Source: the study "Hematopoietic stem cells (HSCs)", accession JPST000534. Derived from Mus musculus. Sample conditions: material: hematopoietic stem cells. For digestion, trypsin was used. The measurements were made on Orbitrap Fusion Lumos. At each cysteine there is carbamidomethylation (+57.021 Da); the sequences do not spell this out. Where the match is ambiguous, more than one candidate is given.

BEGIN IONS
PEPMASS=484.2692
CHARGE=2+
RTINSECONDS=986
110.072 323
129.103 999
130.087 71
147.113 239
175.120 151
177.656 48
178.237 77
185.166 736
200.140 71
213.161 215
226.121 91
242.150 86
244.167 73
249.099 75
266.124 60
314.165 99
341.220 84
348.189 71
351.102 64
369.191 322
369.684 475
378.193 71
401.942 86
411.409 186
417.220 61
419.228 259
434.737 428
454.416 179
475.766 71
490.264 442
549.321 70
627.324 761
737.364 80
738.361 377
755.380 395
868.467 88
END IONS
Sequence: VLQHAASNK - 0.99
Calculated mass: 966.5247 Da | Mass error: -0.9 ppm | Bonds covered: 7 of 8 | Source protein: Ras GTPase-activating-like protein IQGAP2 (Iqgap2, Q3UQ44) | Position in protein: 1144-1152 | Neutral mass: 966.524 Da
Fragment ions:
  110.072 imm H
  129.103 y1-H2O
  130.087 y1-NH3
  147.113 y1
  185.166 a2
  213.161 b2
  242.150 int. LQ
  266.124 int. QH
  314.165 y6(2+)
  341.220 b3
  348.189 y3
  369.191 y7-H2O(2+)
  369.684 y7-NH3(2+)
  378.193 y7(2+)
  419.228 y4
  434.737 y8(2+)
  490.264 y5
  549.321 b5
  627.324 y6
  738.361 y7-NH3
  755.380 y7
  868.467 y8